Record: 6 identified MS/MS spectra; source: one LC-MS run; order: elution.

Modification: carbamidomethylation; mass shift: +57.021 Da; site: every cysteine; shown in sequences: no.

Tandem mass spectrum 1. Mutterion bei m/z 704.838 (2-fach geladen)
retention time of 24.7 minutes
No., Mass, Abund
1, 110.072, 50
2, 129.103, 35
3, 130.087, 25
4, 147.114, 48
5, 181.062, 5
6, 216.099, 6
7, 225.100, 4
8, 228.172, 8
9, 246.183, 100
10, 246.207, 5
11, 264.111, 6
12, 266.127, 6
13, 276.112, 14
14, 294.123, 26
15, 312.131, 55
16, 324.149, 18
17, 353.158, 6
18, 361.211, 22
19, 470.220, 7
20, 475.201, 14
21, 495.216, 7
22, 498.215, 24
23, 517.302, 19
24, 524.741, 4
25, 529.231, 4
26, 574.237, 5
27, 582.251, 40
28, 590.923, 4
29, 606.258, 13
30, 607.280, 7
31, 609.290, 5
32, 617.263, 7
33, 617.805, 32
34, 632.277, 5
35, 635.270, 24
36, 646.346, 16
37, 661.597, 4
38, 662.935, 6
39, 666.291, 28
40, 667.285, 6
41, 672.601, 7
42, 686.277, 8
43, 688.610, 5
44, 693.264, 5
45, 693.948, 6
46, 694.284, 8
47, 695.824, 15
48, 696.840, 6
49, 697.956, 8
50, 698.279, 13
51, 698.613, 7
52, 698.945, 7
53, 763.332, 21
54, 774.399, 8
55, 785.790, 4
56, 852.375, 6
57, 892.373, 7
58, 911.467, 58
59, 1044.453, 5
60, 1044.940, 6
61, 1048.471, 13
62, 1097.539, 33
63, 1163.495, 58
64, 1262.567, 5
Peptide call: SSHWHQEGVDVK (very strong)
Identified fragments: immonium H (110.072), y1-H2O (129.103), y1-NH3 (130.087), y1 (147.114), internal SH (225.100), y2-H2O (228.172), y2 (246.183), internal HQ (266.127), b3-H2O (294.123), b3 (312.131), internal HW (324.149), y3 (361.211), a4 (470.220), b8++ (475.201), b4 (498.215), y5 (517.302), b9++ (524.741), b10++ (582.251), a5 (607.280), y10-NH3++ (609.290), b5-H2O (617.263), y10++ (617.805), b5 (635.270), y6 (646.346), parent-H2O++ (695.824), b6 (763.332), y7 (774.399), b7 (892.373), y8 (911.467), b9 (1048.471), y9 (1097.539), b10 (1163.495), b11 (1262.567)

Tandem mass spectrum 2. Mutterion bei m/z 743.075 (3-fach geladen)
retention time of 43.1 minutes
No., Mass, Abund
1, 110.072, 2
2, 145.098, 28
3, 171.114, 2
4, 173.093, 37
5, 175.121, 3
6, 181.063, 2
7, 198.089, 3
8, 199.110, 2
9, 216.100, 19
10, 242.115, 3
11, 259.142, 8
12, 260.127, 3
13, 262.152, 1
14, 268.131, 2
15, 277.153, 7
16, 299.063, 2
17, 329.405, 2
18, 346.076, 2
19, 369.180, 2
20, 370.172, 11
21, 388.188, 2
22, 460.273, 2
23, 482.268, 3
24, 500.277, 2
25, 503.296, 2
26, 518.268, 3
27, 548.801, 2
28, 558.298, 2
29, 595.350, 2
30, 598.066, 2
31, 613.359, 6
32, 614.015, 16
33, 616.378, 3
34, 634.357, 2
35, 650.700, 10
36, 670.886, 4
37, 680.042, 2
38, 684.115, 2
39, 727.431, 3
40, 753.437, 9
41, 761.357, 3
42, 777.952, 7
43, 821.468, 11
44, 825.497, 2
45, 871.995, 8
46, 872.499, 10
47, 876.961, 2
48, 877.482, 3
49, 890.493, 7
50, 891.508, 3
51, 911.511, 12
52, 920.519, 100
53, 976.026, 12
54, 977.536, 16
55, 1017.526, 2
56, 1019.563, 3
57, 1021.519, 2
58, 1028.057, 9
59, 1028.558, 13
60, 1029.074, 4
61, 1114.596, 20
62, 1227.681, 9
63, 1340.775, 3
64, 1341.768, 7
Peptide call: TASQPTSTIILHSHHLQISR (very strong)
Identified fragments: immonium H (110.072), a2 (145.098), internal PT-CO (171.114), b2 (173.093), y1 (175.121), internal SQ-H2O (198.089), internal PT (199.110), internal SQ (216.100), b3-H2O (242.115), b3 (260.127), y2 (262.152), b4-H2O (370.172), b4 (388.188), internal PTSTI (500.277), y4 (503.296), y9-H2O++ (548.801), internal PTSTII (613.359), y5 (616.378), y11++ (670.886), y12++ (727.431), y6 (753.437), y13++ (777.952), y14++ (821.468), y15++ (871.995), y7-H2O (872.499), y7 (890.493), y16-H2O++ (911.511), y16++ (920.519), y17-NH3++ (976.026), y8 (977.536), y18-NH3++ (1019.563), y18++ (1028.057), y18++ 13C (1028.558), y9 (1114.596), y10 (1227.681), y11 (1340.775)

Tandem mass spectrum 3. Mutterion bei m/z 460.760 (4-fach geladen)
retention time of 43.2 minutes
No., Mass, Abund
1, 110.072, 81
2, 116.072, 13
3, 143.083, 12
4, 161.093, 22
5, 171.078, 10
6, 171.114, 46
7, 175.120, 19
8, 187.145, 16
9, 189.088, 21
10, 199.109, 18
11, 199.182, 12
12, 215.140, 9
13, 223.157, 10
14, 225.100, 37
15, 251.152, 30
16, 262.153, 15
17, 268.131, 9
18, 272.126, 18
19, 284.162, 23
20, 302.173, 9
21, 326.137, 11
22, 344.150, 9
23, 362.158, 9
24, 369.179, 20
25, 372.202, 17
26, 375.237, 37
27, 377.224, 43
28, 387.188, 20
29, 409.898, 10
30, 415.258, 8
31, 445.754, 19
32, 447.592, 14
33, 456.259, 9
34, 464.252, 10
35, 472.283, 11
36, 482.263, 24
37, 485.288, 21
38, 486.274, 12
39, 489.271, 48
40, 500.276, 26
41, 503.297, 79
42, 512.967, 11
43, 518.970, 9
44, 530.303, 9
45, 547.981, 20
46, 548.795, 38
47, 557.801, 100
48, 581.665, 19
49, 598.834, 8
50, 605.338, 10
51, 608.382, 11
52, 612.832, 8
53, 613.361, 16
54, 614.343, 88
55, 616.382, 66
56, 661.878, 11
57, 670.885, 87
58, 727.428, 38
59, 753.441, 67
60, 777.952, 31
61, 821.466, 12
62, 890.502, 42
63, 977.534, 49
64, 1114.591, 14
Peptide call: PTSTIILHSHHLQISR (strong)
Identified fragments: immonium H (110.072), internal TS-CO (161.093), internal TS-H2O (171.078), a2 (171.114), y1 (175.120), internal TI-CO (187.145), internal TS (189.088), b2 (199.109), internal TI (215.140), internal LH-CO (223.157), internal HS (225.100), internal LH (251.152), y2 (262.153), b3-H2O (268.131), internal STI-H2O (284.162), internal STI (302.173), internal HSH-H2O (344.150), internal HSH (362.158), b4-H2O (369.179), y9+++ (372.202), y3 (375.237), y6++ (377.224), b4 (387.188), y10+++ (409.898), internal STII (415.258), y7++ (445.754), y11+++ (447.592), parent-H2O++++ (456.259), a5 (472.283), b5-H2O (482.263), y12+++ (485.288), y4-NH3 (486.274), y8++ (489.271), b5 (500.276), y4 (503.297), y13+++ (518.970), y14+++ (547.981), y9-H2O++ (548.795), y9++ (557.801), y15+++ (581.665), y10-H2O++ (605.338), b11++ (612.832), b6 (613.361), y10++ (614.343), y5 (616.382), y11-H2O++ (661.878), y11++ (670.885), y12++ (727.428), y6 (753.441), y13++ (777.952), y14++ (821.466), y7 (890.502), y8 (977.534), y9 (1114.591)

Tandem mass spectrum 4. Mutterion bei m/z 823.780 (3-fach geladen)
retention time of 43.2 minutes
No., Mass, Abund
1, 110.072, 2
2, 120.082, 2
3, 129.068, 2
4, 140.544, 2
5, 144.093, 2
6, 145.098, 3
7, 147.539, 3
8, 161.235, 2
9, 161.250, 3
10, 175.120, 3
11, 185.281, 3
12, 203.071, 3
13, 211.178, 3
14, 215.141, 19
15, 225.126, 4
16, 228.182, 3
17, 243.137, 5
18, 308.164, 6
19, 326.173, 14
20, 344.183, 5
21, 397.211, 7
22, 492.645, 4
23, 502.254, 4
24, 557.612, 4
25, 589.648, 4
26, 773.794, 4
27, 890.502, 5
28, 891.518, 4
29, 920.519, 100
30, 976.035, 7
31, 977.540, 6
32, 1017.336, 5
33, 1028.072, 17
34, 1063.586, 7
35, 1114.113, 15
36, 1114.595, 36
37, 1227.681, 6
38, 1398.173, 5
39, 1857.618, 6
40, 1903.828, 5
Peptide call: EITASQPTSTIILHSHHLQISR (strong)
Identified fragments: immonium H (110.072), y1 (175.120), a2 (215.141), b2-H2O (225.126), b2 (243.137), b3-H2O (326.173), b3 (344.183), b4-H2O (397.211), b5 (502.254), y7 (890.502), y16++ (920.519), y17-NH3++ (976.035), y8 (977.540), y18++ (1028.072), y19++ (1063.586), y20++ (1114.113), y9 (1114.595), y10 (1227.681)

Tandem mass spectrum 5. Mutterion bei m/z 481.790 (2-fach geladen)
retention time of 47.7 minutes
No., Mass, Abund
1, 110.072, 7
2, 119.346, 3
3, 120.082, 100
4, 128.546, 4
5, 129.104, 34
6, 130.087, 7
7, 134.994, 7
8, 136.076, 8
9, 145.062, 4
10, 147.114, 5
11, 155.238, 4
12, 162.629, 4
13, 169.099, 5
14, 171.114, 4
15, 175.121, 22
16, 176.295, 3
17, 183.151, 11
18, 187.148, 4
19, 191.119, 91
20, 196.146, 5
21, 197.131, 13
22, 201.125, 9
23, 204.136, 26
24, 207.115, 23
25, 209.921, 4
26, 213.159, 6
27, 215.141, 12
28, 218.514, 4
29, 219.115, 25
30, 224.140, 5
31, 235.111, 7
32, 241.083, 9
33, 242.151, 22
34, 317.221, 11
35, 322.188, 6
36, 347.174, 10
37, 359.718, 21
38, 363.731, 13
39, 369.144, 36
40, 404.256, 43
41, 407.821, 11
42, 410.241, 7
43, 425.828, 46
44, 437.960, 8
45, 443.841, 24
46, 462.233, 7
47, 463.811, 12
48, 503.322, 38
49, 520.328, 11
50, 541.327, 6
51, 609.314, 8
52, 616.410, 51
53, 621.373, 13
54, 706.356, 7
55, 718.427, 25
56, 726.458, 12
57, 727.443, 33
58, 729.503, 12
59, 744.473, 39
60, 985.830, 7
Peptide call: AFQLVSIGK (very strong)
Identified fragments: immonium F (120.082), y1-H2O (129.104), y1-NH3 (130.087), y1 (147.114), internal IG (171.114), a2 (191.119), internal SI (201.125), y2 (204.136), b2 (219.115), internal QL (242.151), y3 (317.221), b3 (347.174), y7-H2O++ (363.731), y4 (404.256), y5 (503.322), y6 (616.410), y7-H2O (726.458), y7-NH3 (727.443), y7 (744.473)

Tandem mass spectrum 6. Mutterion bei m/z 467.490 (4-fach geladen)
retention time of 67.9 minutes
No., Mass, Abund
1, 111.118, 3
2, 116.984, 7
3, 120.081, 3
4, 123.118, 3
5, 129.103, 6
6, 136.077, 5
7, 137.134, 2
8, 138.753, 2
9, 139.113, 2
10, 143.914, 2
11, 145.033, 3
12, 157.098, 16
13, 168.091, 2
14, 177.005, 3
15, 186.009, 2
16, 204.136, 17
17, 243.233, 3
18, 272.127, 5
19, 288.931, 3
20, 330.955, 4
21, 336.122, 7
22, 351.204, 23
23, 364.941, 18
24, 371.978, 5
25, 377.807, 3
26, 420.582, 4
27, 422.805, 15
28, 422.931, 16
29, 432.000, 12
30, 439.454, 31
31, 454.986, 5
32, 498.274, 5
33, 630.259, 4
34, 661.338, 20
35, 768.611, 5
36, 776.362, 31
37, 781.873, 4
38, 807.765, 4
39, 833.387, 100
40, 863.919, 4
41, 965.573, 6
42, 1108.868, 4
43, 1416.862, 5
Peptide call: (carb)-SVTHPELKVGDYFFGK (strong)
Identified fragments: immonium F (120.081), y1-H2O (129.103), immonium Y (136.077), internal VG (157.098), y2 (204.136), internal VGD (272.127), internal GDY (336.122), y3 (351.204), y4 (498.274), y5 (661.338), y6 (776.362), y7 (833.387)

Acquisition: Organism(s): Homo sapiens. The experiment used HCD for fragmentation.